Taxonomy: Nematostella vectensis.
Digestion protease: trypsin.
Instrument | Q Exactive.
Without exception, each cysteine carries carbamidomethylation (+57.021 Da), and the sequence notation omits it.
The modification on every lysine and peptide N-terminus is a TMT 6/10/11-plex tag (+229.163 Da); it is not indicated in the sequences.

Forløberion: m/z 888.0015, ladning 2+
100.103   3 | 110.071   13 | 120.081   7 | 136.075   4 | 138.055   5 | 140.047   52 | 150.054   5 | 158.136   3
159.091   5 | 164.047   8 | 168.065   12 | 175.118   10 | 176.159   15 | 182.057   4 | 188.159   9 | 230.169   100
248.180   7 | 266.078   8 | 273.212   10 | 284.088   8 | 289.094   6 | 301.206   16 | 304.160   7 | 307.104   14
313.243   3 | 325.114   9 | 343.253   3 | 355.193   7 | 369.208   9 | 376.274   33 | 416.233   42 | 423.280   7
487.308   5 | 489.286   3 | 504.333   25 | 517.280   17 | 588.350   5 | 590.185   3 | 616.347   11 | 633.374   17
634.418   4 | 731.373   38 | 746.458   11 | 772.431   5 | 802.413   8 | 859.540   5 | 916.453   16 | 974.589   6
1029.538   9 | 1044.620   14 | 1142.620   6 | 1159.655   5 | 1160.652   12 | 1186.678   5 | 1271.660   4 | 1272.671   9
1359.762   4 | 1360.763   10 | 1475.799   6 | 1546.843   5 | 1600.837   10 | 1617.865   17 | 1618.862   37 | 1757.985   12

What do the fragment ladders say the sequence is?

The neutral mass is 1773.988 Da for the 2+ precursor at m/z 888.0015.

y-ion series, C-terminus onward, starting at 19.018 (water plus a proton):
y1 376.274: +357.256 = K(+229.16)
y2 504.333: +128.059 = Q
y3 633.374: +129.041 = E
y4 746.458: +113.084 = L/I
y5 859.540: +113.082 = L/I
y7 1044.620: +185.080 = a gap (could be A + N, or G + Q, in either order)
y8 1159.655: +115.035 = D
y10 1359.762: +200.107 = a gap (could be L/I + S, or T + V, in either order)
Interval from the last y ion to the full peptide (MH+): 415.23 = a gap (could be W, or A + D, or E + G, after taking off the terminal +229.16, in either order)

The b series goes from the N-terminus, and its starting value is a proton (1.007):
b1 301.206: +300.199 = A with the terminal +229.16
b2 416.233: +115.027 = D
b3 517.280: +101.047 = T
b4 616.347: +99.067 = V
b5 731.373: +115.026 = D
b6 802.413: +71.040 = A
b7 916.453: +114.040 = N
b8 1029.538: +113.085 = L/I
b9 1142.620: +113.082 = L/I
b10 1271.660: +129.040 = E
MH+ minus water minus the last b ion: 485.33 = a gap (could be K(+229.16) + Q, in either order)

We match the spectrum to ADTVDANLLEQK, calculated mass 1773.988 Da. These steps cannot tell L from I.

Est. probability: 0.99
Fragment matches: 376.274 (y1 +K) | 504.333 (y2 +Q) | 633.374 (y3 +E) | 746.458 (y4 +L) | 859.540 (y5 +L) | 1044.620 (y7 +AN) | 1159.655 (y8 +D) | 1359.762 (y10 +TV) | 301.206 (b1 +A) | 416.233 (b2 +D) | 517.280 (b3 +T) | 616.347 (b4 +V) | 731.373 (b5 +D) | 802.413 (b6 +A) | 916.453 (b7 +N) | 1029.538 (b8 +L) | 1142.620 (b9 +L) | 1271.660 (b10 +E) | 487.308 (y2-NH3) | 273.212 (a1) | 489.286 (a3) | 588.350 (a4) | 230.169 (cleaved tag)